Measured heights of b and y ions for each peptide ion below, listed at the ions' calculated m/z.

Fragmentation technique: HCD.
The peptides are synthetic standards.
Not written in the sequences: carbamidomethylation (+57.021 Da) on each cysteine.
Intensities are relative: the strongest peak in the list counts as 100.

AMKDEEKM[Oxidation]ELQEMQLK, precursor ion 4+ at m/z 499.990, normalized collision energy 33
1108.465|3 "b(9)",
979.422|3 "b(8)",
832.387|15 "b(7)",
776.397|30 "y(6)",
739.829|3 "b(12) 2+",
704.292|19 "b(6)",
648.339|100 "y(5)",
611.278|35 "b(10) 2+",
575.249|13 "b(5)",
554.736|88 "b(9) 2+",
519.296|70 "y(4)",
490.215|11 "b(8) 2+",
446.207|10 "b(4)",
388.255|23 "y(3)",
370.160|5 "b(9) 3+",
331.180|3 "b(3)",
288.128|4 "b(5) 2+",
260.197|49 "y(2)",
203.085|22 "b(2)",
147.113|56 "y(1)"

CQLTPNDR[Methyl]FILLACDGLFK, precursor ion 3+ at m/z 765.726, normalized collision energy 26
1068.070|2 "y(18) 2+",
1036.550|8 "y(9)",
1004.040|100 "y(17) 2+",
947.498|65 "y(16) 2+",
923.466|7 "y(8)",
896.974|97 "y(15) 2+",
848.448|2 "y(14) 2+",
810.381|11 "y(7)",
743.398|2 "b(12) 2+",
739.344|2 "y(6)",
733.913|7 "y(12) 2+",
686.856|7 "b(11) 2+",
630.314|5 "b(10) 2+",
503.228|17 "b(4)",
464.287|6 "y(4)",
402.181|24 "b(3)",
294.181|2 "y(2)",
289.096|50 "b(2)",
147.113|2 "y(1)"

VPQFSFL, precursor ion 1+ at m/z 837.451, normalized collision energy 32
738.382|100 "y(6)",
706.356|21 "b(6)",
641.329|6 "y(5)",
559.287|46 "b(5)",
513.271|16 "y(4)",
472.255|77 "b(4)",
366.202|5 "y(3)",
325.187|94 "b(3)",
279.170|30 "y(2)",
197.128|46 "b(2)"